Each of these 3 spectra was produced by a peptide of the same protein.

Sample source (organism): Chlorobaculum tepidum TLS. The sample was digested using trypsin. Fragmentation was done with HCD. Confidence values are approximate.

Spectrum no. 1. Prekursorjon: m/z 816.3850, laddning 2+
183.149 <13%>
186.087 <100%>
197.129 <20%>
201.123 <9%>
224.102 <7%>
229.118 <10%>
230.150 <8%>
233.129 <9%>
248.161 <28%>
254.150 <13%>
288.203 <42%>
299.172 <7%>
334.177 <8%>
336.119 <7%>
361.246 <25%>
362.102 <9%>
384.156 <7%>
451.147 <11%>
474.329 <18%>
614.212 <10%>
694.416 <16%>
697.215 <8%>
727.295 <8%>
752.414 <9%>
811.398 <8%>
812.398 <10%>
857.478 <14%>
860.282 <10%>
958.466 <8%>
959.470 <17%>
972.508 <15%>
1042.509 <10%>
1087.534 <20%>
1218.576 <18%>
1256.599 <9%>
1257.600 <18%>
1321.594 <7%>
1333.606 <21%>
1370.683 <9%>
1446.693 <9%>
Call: GQLDMDDYGYILTK
Confidence in the match: 99%
What each peak is:
m/z 186.087: b2
m/z 201.123: int LD-CO
m/z 229.118: int LD
m/z 230.150: y2-H2O
m/z 248.161: y2
m/z 299.172: b3
m/z 334.177: int GYI
m/z 336.119: int DYG
m/z 361.246: y3
m/z 362.102: int DMD
m/z 384.156: int YGY
m/z 451.147: int DDYG
m/z 474.329: y4
m/z 694.416: y6
m/z 857.478: y7
m/z 972.508: y8
m/z 1087.534: y9
m/z 1218.576: y10
m/z 1333.606: y11
m/z 1446.693: y12

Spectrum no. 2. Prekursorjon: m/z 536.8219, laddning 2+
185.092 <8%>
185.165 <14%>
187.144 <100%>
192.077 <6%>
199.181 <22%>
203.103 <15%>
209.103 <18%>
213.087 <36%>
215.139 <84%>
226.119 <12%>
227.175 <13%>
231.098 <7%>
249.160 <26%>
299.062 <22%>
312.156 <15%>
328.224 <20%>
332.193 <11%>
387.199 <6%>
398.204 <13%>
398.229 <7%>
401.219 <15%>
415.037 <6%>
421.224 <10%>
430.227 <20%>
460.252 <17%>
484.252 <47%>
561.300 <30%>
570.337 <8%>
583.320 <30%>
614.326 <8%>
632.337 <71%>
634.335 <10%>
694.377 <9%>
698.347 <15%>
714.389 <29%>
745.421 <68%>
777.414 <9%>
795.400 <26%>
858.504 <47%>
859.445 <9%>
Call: TLIIATGANAK
Confidence in the match: 99%
What each peak is:
m/z 187.144: a2
m/z 199.181: int LI-CO
m/z 215.139: b2
m/z 227.175: int LI
m/z 328.224: b3
m/z 332.193: y3
m/z 460.252: y5
m/z 561.300: y6
m/z 614.326: y7-H2O
m/z 632.337: y7
m/z 745.421: y8
m/z 858.504: y9
Likely co-fragmented peptide: YLPDVPPDR, 2+, precursor 536.28. Ions: y3 387.199, y4 484.252, y5 583.320, y6 698.347, y7 795.400

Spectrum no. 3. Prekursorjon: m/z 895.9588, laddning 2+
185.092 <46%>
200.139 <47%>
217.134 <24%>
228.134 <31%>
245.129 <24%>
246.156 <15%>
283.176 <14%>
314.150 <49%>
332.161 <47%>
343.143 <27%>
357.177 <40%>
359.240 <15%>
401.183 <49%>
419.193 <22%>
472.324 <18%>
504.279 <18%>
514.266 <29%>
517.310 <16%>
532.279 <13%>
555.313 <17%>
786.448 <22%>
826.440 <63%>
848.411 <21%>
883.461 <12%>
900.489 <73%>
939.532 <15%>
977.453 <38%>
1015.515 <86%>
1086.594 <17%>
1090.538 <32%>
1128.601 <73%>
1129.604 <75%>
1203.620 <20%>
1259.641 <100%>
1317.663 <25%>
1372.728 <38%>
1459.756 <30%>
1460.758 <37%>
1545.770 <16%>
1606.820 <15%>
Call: SPFSLMLDNGQEILAR
Confidence in the match: 99%
What each peak is:
m/z 185.092: b2
m/z 217.134: int PF-CO
m/z 245.129: int PF
m/z 246.156: y2
m/z 314.150: b3-H2O
m/z 332.161: b3
m/z 359.240: y3
m/z 401.183: b4-H2O
m/z 419.193: b4
m/z 472.324: y4
m/z 504.279: a5
m/z 514.266: b5-H2O
m/z 532.279: b5
m/z 786.448: y7
m/z 883.461: y8-NH3
m/z 900.489: y8
m/z 1015.515: y9
m/z 1128.601: y10
m/z 1129.604: y10 13C
m/z 1259.641: y11
m/z 1372.728: y12
m/z 1459.756: y13
m/z 1460.758: y13 13C
m/z 1545.770: b14
m/z 1606.820: y14
Likely co-fragmented peptide: NIELPEPGKYGVGM[Oxidation]VFLPPDLTQR, 3+, precursor 896.14. Ions: b2 228.134, b3 357.177, y4 517.310, y7 826.440, y8 939.532, y9 1086.594

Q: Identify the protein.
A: Thioredoxin reductase (trxB, Q8KE48).

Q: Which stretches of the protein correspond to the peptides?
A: SPFSLMLDNGQEILAR (92-107), TLIIATGANAK (108-118), GQLDMDDYGYILTK (251-264).

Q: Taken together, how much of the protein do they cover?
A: 41/311 residues (13%).